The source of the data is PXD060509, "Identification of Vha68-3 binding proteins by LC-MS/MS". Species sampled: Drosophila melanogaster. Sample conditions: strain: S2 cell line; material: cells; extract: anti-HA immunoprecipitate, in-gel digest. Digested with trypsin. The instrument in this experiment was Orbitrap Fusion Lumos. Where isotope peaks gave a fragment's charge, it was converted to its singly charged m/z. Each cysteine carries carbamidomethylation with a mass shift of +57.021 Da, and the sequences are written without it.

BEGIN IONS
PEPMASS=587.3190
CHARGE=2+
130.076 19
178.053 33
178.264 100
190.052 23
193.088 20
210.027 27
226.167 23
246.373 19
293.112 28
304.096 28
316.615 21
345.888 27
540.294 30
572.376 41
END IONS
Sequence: [Acetyl]-M[Oxidation]NANLPISKK, probability 90%
Molecular formula: C50H88N14O16S
Precursor mass error: +0.9 ppm
Explained intensity: 21%
Cleavages seen: 3 of 9
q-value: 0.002
Peak labels: y5 = 572.38, b1 = 190.05, b2 = 304.10